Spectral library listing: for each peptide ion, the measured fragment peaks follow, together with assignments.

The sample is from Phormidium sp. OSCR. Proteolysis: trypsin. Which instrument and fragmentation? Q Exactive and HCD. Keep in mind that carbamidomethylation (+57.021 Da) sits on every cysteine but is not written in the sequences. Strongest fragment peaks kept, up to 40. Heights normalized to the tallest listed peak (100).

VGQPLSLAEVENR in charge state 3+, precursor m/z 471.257
101.071	47	immonium Q
102.055	26	immonium E
110.071	24	?
120.081	74	?
129.102	100	a2
136.076	30	?
141.066	16	?
157.097	26	b2
157.134	24	internal LA-CO
173.128	27	internal LS-CO
175.119	71	y1
183.113	21	internal LS-H2O
183.149	36	internal PL-CO
185.128	20	internal LA
201.087	16	internal AE
201.123	38	internal LS
207.112	33	?
211.144	21	internal PL
229.117	18	internal EV
230.077	60	?
235.107	24	?
240.134	16	?
242.149	20	?
272.136	16	y2-NH3
285.156	18	b3
289.162	56	y2
343.161	32	internal VEN
418.204	59	y3
515.331	23	?
517.272	80	y4
564.313	22	?
628.305	19	y5-H2O
628.412	16	?
646.315	76	y5
647.307	21	?
699.389	39	?
713.432	21	?
717.351	50	y6
756.465	17	?
917.472	20	y8
Confidence in the match: almost certain, 99%

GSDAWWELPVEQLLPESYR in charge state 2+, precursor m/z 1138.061
159.091	8	immonium W
165.004	20	?
175.119	12	y1
302.134	15	?
303.133	4	?
316.128	4	internal WE
331.124	7	b4
373.161	4	?
425.214	6	y3
437.215	4	?
472.182	4	?
489.209	7	a5
499.189	4	b5-H2O
502.208	4	internal WWE
517.202	9	b5
548.318	18	?
600.278	8	?
651.308	59	y5
703.271	6	?
713.356	4	?
741.318	4	?
758.340	6	?
759.335	6	?
764.392	12	y6
784.394	3	?
816.350	5	?
832.323	6	b7
877.472	5	y7
945.405	7	b8
1005.535	7	y8
1073.638	3	?
1087.492	4	?
1113.557	6	?
1134.578	7	y9
1330.696	100	y11
1443.779	23	y12
1572.823	19	y13
1758.898	18	y14
1806.795	10	?
2110.944	7	?
Confidence in the match: almost certain, 99%